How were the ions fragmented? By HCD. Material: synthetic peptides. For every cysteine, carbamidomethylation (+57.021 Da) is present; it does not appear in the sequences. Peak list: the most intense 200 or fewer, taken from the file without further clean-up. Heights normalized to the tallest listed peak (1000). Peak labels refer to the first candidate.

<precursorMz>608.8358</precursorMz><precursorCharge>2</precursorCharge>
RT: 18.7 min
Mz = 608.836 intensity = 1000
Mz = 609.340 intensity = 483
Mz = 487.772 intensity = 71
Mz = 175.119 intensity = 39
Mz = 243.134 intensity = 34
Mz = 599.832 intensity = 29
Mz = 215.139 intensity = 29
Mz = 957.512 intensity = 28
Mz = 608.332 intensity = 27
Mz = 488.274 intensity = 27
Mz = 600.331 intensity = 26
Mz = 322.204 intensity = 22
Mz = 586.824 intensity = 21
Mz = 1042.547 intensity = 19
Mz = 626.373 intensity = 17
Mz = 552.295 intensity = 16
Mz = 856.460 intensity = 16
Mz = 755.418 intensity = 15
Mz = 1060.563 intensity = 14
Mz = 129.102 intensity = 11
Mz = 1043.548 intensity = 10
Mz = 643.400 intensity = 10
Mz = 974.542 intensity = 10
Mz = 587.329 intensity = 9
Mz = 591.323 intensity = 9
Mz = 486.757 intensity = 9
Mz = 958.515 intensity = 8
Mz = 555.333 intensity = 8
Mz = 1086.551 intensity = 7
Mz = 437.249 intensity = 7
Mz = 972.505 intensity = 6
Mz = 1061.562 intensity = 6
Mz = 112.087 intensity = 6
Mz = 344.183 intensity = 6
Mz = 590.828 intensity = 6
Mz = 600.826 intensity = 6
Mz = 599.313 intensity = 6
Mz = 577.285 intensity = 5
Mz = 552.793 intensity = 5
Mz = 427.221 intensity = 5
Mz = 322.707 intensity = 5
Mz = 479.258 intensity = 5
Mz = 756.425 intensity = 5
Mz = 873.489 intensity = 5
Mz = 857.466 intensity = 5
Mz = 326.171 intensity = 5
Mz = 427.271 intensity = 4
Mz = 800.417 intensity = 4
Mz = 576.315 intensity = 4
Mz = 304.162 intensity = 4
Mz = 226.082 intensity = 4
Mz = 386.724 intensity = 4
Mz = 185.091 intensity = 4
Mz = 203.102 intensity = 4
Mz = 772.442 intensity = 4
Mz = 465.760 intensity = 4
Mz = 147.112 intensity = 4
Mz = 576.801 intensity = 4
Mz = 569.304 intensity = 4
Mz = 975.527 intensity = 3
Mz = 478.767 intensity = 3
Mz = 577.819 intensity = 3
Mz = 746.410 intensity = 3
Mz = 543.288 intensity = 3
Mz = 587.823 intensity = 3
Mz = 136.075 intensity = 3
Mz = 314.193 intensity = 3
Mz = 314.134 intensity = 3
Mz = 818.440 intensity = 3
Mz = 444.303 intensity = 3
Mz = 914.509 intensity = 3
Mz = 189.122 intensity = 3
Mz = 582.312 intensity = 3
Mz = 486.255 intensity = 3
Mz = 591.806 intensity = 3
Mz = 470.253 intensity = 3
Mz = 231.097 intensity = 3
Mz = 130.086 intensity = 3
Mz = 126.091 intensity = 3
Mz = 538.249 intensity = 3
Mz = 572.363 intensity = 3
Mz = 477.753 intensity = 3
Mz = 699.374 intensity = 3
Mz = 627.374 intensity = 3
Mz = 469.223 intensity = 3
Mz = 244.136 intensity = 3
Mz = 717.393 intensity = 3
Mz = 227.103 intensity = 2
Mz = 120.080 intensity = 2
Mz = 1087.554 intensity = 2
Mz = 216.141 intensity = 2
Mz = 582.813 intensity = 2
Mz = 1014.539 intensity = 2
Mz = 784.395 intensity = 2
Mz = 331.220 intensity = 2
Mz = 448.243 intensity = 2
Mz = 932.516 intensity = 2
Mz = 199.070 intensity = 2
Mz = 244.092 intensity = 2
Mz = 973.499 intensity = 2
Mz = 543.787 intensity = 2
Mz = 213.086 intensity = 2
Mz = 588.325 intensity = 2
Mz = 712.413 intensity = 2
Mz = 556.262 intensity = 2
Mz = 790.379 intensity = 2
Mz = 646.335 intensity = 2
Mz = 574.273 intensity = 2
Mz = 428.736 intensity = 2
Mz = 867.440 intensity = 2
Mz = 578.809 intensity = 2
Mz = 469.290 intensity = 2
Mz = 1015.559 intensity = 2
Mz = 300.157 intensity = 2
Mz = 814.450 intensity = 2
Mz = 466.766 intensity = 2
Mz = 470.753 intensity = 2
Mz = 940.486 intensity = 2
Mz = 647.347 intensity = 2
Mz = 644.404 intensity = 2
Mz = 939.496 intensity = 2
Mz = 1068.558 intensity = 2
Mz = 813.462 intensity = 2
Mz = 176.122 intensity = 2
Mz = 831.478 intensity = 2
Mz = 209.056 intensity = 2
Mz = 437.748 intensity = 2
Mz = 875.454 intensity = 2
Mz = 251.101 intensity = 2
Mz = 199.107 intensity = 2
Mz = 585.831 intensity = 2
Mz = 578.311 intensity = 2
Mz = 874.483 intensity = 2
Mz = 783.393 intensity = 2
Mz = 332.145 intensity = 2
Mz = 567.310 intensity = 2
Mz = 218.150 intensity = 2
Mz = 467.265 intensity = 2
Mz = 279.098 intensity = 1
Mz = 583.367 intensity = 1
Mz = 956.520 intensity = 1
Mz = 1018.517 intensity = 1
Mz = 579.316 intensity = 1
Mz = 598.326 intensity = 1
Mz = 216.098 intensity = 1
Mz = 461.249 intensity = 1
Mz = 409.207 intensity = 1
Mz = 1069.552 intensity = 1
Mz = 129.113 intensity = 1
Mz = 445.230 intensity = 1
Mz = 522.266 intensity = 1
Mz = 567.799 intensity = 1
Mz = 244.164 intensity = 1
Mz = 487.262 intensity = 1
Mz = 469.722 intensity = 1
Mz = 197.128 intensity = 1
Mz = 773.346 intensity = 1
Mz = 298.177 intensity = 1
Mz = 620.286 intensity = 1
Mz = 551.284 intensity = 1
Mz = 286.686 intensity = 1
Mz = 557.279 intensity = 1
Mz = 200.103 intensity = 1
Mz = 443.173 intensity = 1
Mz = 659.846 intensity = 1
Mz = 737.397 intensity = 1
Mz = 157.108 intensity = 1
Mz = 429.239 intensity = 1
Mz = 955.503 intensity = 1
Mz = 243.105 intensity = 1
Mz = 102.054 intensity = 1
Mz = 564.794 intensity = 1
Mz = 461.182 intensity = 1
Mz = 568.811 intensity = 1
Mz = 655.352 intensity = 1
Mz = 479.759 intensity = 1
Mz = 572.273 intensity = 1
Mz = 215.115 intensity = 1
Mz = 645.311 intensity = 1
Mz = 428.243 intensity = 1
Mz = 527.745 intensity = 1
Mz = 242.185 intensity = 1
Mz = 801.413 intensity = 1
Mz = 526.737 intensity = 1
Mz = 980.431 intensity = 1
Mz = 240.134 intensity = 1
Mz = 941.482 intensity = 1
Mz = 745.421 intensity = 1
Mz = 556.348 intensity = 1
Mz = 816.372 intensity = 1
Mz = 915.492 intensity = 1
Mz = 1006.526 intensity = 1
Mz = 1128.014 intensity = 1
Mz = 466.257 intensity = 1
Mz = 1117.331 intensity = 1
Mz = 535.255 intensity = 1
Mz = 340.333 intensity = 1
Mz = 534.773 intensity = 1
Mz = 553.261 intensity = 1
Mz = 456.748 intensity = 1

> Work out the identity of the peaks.
y1 +R (175.12), y2 +R (331.22), y3 +L (444.30), y4 +Q (572.36), y5 +A (643.40), y5++ (322.20), y6 +E (772.44), y6++ (386.72), y7 +T (873.49), y7++ (437.25), y8 +T (974.54), y8++ (487.77), y9++ +E (552.30), b2 +LE (243.13), b3 +T (344.18), b4 +T (445.23), b5 +E (574.27), b6 +A (645.31), b9 +QLR (1042.55), y1-H2O (157.11), y2-NH3 (314.19), y4-NH3 (555.33), y5-NH3 (626.37), y6-NH3 (755.42), y7-NH3 (856.46), y7-H2O++ (428.24), y7-NH3++ (428.74), y8-H2O (956.52), y8-NH3 (957.51), y8-H2O++ (478.77), y8-NH3++ (479.26), y9-NH3 (1086.55), y9-H2O++ (543.29), b3-H2O (326.17), b4-H2O (427.22), b5-H2O (556.26), a2 (215.14), prec-H2O++ (599.83), prec++ (608.84), int(TT-H2O) (185.09), int(AQ) (200.10), int(TT) (203.10), int(ET-H2O) (213.09), int(ET) (231.10), int(ETT-H2O) (314.13), int(ETT) (332.15), int(AQLR) (469.29), Imm-E (102.05), Imm-R-NH3 (112.09), Imm-R (129.11), y1 13C (176.12), a2 13C (216.14), b2 13C (244.14), y5++ 13C (322.71), y7-NH3++ 13C (429.24), y7++ 13C (437.75), y8-NH3++ 13C (479.76), y8++ 13C (488.27), y9-H2O++ 13C (543.79), y9++ 13C (552.79), prec-H2O++ 13C (600.33), prec++ 13C (609.34), y5-NH3 13C (627.37), y5 13C (644.40), y6-NH3 13C (756.43), y7-NH3 13C (857.47), y8-NH3 13C (958.52), b9 13C (1043.55), y9-NH3 13C (1087.55)

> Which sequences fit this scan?
LETTEAQLRR (confident, 99%)

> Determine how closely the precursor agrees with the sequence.
Compared with the calculated m/z (608.8359), the error amounts to -0.1 ppm.